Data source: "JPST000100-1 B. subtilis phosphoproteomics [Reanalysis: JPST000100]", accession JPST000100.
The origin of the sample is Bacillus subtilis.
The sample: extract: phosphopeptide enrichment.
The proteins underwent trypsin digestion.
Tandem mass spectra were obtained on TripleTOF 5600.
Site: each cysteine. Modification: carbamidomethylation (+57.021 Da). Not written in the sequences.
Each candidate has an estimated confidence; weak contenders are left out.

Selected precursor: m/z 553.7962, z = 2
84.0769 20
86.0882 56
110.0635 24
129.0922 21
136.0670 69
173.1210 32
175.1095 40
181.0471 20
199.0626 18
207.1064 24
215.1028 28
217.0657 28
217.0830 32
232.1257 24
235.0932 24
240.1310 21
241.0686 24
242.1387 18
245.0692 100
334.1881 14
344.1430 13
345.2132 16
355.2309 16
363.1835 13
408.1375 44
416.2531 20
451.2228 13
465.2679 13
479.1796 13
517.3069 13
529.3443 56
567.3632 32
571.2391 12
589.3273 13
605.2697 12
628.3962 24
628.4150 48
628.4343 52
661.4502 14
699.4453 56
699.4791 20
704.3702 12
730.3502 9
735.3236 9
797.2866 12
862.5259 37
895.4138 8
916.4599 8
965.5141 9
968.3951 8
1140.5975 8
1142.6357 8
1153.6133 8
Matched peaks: 217.0830 a2; 355.2309 internal AVIA; 408.1375 b3; 479.1796 b4; 529.3443 y5; 628.4150 y6; 699.4453 y7; 862.5259 y8
Sequence: DEYAVIAIGR
Estimated confidence: 0.90
PTMs: none
Chemical formula: C49H79N13O16
Matched intensity: 23%
Measured neutral mass: 1105.578 Da
Order not fixed by the main ion series: D1-E2, I6-R10